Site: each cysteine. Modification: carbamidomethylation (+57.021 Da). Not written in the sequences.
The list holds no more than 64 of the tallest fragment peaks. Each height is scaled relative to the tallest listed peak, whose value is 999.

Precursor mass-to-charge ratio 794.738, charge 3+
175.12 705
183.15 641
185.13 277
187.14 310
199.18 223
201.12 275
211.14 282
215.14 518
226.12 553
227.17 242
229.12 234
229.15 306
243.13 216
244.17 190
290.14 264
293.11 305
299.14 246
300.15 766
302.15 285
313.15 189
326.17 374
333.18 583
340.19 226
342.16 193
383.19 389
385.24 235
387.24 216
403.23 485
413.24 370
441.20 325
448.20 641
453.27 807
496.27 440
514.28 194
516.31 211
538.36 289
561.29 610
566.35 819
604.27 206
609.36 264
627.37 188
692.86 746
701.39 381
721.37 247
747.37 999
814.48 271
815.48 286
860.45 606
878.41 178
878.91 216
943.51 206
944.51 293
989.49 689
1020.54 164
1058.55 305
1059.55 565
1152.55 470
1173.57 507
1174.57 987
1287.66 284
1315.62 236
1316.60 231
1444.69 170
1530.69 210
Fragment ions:
333.18	y3
448.20	y4
561.29	y5
747.37	y6
860.45	y7
989.49	y8
1152.55	y9
1315.62	y10
1530.69	y13
878.41	y15 2+
185.13	b2
300.15	b3
413.24	b4
627.37	b6
609.36	b6-H2O
385.24	a4
313.15	internal PQS
604.27	internal PQSGAY
878.91	y15 2+ M+1
Best candidate: IADLLTPQSGAYYEIWLDGEK, probable, 95%
Modified residues: none
Chemical formula: C110H164N24O35
Calculated mass: 2381.1791 Da
Order taken from the database: I1-A2, L5-T6, P7-Q8, S9-A11, G19-K21

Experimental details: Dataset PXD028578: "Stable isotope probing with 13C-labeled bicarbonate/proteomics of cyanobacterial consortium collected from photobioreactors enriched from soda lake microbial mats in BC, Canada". Conditions of this sample: organism: cyanobacterial consortium (Candidatus Phormidium alkaliphilum with heterotrophic bacteria); material: cell pellet; treatment: 13C-bicarbonate (2% 13C); setting: stirred photobioreactor, 16:8 h light:dark. The digesting enzyme was trypsin. Acquisition details: instrument Q Exactive, fragmentation HCD.